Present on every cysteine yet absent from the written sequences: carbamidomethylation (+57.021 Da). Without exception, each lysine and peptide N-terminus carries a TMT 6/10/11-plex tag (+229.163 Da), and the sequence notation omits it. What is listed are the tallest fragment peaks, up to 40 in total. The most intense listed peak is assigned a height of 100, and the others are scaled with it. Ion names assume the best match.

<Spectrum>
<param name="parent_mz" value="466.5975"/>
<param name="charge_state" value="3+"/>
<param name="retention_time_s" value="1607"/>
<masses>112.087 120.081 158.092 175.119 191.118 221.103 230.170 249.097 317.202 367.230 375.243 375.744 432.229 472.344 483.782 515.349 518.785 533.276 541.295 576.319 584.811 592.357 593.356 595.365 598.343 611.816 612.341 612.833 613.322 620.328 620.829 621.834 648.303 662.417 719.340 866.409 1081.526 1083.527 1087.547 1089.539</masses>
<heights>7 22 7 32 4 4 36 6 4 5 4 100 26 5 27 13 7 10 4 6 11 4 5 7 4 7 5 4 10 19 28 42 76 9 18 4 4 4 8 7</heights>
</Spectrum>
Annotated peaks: 175.119: y1 +R, 375.744: y4^2 +AFK, 483.782: y6^2 +TD, 541.295: y7^2 +D, 317.202: b1 +S, 432.229: b2 +D, 533.276: b3 +T, 648.303: b4 +D, 719.340: b5 +A, 866.409: b6 +F, 612.341: b7^2 +K, 158.092: y1-NH3, 515.349: y2-NH3, 662.417: y3-NH3, 367.230: y4-NH3^2, 112.087: imm. R-NH3, 120.081: imm. F, 230.170: intact tag
Best match: SDTDAFKR
ID confidence: confident
Molecular formula: C55[13C]8H102N14[15N]2O19
Calculated monoisotopic mass: 1396.7716 Da
Error: -0.7 ppm
Matched intensity: 67%
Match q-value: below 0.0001
Source protein: Carnitine O-palmitoyltransferase 2, mitochondrial (Cpt2, P52825)
Taxon: Mus musculus

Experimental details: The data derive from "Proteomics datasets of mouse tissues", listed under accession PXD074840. The material is from Mus musculus. Sample details: strain: C57BL/6N; sex: male and female mixed in TMT set. Digestion: trypsin. MS2 spectra: HCD, acquired on Orbitrap Exploris 240.